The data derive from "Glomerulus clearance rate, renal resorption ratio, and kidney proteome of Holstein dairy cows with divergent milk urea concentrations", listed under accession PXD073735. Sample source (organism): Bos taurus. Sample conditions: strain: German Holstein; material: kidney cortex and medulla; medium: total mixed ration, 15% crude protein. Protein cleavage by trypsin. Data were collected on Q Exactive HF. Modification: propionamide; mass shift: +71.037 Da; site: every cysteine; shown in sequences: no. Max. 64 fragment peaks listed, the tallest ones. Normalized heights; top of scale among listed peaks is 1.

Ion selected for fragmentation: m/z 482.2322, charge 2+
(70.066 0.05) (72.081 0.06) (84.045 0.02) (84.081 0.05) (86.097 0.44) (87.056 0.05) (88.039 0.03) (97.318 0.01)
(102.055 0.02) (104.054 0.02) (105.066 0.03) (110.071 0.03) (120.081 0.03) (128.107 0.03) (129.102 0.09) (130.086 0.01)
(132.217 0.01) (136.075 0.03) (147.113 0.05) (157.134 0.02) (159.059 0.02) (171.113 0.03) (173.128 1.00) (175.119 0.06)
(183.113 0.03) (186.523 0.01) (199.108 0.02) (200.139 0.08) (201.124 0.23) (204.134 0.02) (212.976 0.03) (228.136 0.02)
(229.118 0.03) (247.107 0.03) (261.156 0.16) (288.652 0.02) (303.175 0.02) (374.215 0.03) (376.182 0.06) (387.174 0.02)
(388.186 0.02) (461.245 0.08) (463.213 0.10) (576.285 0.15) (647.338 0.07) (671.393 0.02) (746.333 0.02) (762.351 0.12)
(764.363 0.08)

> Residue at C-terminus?
R = arginine.

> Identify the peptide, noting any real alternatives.
[Gln->pyro-Glu]-QYLDSAQR (confidence 0.95)

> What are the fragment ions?
84.045: a1, 86.097: immonium L/I, 88.039: immonium D, 136.075: immonium Y, 175.119: y1, 247.107: a2, 303.175: y2, 374.215: y3, 388.186: b3, 461.245: y4

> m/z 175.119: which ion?
The m/z 175.119 peak is y1, meaning the last residue (R), charge 1+.

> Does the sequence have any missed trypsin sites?
Missed cleavages: none.